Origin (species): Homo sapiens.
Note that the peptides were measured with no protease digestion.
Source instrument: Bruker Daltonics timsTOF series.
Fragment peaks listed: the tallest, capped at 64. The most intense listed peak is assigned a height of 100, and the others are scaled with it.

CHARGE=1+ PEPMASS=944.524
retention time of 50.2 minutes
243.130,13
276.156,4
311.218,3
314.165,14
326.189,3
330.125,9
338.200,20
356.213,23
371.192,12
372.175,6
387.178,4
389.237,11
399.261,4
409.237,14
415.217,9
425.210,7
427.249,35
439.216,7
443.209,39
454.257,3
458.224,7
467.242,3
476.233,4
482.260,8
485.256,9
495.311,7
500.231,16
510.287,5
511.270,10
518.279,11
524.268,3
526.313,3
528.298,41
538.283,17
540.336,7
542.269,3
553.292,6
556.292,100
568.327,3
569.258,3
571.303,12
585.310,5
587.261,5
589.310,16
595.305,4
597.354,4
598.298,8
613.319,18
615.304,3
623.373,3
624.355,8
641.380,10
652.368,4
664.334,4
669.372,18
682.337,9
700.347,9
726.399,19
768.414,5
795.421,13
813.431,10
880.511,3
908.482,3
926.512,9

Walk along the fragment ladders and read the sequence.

Neutral mass 943.517 Da (precursor m/z 944.524, 1+).

From a start of water plus a proton (19.018), the y ions read from the C-terminal end:
y? 276.156: +257.138 = perhaps E + K, or R + T (order unknown)
y? 389.237: +113.081 = L/I
y? 518.279: +129.042 = E
y? 589.310: +71.031 = A
How far from the last y ion to MH+? 355.21 = an unread stretch

The b ions, taken from the N-terminus, build up from a proton (1.007):
b2 243.130: +242.123 = perhaps E + L/I, or K + N (order unknown)
b3 356.213: +113.083 = L/I
b4 427.249: +71.036 = A
b5 556.292: +129.043 = E
b6 669.372: +113.080 = L/I
b7 726.399: +57.027 = G
b8 813.431: +87.032 = S
Mass difference, last b ion to MH+ minus H2O: 113.08 = L/I

Putting the steps together: <242.123>LAELGSL. This is not a full sequence. Read L as L or I.

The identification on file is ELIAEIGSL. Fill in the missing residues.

EL weighs 242.127, for the gap of 242.123.
The peptide's calculated mass is 943.523 Da.

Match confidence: 95%
Next best: LELATLGDL [5%]
Fragment matches under the best match:
  556.292 b5+
  528.298 a5+
  427.249 b4+
  356.213 b3+
  726.399 b7+
  669.372 b6+
  538.283 b5-H2O+
  589.310 y6+
  314.165 IAE internal
  409.237 b4-H2O+
  243.130 b2+
  795.421 b8-H2O+
  571.303 y6-H2O+
  371.192 AEIG internal
  518.279 y5+
  389.237 y4+
  813.431 b8+
  641.380 a6+
  926.512 p-H2O+
  387.178 EIGS internal
  399.261 a4+
  276.156 y3+